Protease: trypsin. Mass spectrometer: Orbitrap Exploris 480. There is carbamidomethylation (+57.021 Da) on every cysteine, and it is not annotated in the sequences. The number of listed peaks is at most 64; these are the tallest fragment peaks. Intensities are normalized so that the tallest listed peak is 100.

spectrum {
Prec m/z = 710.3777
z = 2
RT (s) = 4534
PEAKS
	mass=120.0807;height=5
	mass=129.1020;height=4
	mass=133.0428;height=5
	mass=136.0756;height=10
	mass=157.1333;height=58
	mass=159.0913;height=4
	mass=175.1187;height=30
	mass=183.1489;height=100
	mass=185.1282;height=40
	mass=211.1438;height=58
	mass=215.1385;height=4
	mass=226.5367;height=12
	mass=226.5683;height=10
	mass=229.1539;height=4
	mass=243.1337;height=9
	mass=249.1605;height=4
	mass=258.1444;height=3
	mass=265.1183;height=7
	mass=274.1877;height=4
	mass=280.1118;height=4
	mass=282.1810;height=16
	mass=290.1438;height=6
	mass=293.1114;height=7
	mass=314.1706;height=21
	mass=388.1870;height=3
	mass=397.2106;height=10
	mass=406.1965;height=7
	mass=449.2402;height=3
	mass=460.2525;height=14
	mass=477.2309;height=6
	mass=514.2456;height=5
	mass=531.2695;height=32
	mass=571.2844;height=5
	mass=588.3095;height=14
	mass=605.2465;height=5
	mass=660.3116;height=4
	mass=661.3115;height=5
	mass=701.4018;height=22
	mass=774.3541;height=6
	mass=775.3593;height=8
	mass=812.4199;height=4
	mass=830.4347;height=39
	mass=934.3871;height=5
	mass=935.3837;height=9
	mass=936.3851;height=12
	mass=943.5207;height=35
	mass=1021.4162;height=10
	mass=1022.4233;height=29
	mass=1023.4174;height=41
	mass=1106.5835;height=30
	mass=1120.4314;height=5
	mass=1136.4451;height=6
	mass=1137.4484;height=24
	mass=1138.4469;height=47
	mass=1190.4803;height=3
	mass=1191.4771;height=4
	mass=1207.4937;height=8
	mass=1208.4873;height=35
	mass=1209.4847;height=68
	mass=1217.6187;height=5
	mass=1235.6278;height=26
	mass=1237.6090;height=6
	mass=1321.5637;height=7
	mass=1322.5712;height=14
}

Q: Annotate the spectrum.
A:
175.1187	y1
290.1438	y2
460.2525	y4
588.3095	y5
830.4347	y7
943.5207	y8
1106.5835	y9
1235.6278	y10
185.1282	b2
314.1706	b3
477.2309	b4
571.2844	y5-NH3
812.4199	y7-H2O
1217.6187	y10-H2O
157.1333	a2
449.2402	a4
388.1870	int. IEY-H2O
406.1965	int. IEY
136.0756	imm(Y)

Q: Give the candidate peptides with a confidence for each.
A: AIEYLEIQGIDR (confidence 0.99)

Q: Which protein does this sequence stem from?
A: Methionine synthase (CBS1_02335, A0AAE5X9Y9), residues 467 to 478.

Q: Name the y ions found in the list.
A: y1, y2, y4, y5, y7, y8, y9 and y10.